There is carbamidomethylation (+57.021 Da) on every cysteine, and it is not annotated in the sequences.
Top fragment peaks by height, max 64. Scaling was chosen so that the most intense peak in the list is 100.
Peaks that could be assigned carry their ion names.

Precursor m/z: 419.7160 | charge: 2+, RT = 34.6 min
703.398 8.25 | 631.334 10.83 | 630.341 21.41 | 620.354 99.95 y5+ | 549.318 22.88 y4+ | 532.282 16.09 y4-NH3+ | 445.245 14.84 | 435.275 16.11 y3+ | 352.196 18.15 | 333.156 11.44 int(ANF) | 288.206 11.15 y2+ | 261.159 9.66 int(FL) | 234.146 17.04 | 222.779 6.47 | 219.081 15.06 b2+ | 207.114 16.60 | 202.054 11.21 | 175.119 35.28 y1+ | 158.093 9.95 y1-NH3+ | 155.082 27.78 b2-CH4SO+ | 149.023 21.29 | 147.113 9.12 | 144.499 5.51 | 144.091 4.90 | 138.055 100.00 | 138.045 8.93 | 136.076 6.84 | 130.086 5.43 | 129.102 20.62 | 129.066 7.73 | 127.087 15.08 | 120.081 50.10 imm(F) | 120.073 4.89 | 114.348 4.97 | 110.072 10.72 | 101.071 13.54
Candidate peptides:
#1 AM(ox)ANFLR	0.99
Chemical formula: C36H59N11O10S
Error: +0.9 ppm
Share of listed intensity explained: 47%
Backbone bonds with an ion: 5 of 6
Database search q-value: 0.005
Protein match: Carboxypeptidase B2 (CPB2, A0A6J2CNQ7)
Residues: 291-297
Organism: Zalophus californianus

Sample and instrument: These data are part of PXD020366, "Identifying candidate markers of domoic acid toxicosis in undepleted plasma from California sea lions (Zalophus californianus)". Derived from Zalophus californianus. Digestion: trypsin. The spectra were recorded on Orbitrap Fusion Lumos.